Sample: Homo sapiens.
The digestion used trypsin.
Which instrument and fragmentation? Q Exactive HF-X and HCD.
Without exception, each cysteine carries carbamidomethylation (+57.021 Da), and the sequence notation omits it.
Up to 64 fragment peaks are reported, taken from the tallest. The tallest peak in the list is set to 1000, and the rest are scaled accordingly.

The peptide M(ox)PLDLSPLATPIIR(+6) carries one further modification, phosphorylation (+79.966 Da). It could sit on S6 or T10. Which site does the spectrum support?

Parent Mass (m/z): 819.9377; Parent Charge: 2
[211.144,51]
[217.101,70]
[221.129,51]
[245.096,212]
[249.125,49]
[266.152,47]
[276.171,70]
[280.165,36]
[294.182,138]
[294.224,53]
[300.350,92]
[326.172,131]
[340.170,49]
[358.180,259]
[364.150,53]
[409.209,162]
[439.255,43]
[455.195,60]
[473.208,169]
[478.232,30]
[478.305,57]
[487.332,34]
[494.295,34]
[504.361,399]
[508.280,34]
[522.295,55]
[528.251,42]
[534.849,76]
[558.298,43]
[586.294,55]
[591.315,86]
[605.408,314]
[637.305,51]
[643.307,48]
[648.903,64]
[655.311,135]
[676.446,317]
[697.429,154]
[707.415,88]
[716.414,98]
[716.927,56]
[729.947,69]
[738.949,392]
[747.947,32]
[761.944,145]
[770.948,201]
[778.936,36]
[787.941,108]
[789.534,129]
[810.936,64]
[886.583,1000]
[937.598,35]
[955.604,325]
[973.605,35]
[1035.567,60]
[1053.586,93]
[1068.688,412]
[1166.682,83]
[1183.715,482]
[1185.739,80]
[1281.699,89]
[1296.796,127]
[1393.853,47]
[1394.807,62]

The ions y5 at 605.408, y6 at 676.446 and y8 at 886.583 fit S6 and not T10. The site turns out to be S6: M(ox)PLDLS(ph)PLATPIIR(+6).

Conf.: 0.99
Explained peaks: {"211.144": "internal PL", "217.101": "a2", "245.096": "b2", "294.182": "b3-CH4SO", "294.224": "y2", "326.172": "internal PLD", "340.170": "b3-H2O", "358.180": "b3", "409.209": "b4-CH4SO", "439.255": "internal PLDL", "455.195": "b4-H2O", "473.208": "b4", "478.305": "y9-H3PO4(2+)", "487.332": "y4-NH3", "504.361": "y4", "522.295": "b5-CH4SO", "534.849": "y10-H3PO4(2+)", "558.298": "a5", "586.294": "b5", "605.408": "y5", "648.903": "y12-H3PO4(2+)", "655.311": "b6-H3PO4", "676.446": "y6", "697.429": "y13-H3PO4(2+)", "770.948": "prec-H3PO4(2+)", "787.941": "prec-CH4SO(2+)", "789.534": "y7", "810.936": "prec-H2O(2+)", "886.583": "y8", "955.604": "y9-H3PO4", "1035.567": "y9-H2O", "1053.586": "y9", "1068.688": "y10-H3PO4", "1166.682": "y10", "1183.715": "y11-H3PO4", "1281.699": "y11", "1296.796": "y12-H3PO4", "1393.853": "y13-H3PO4"}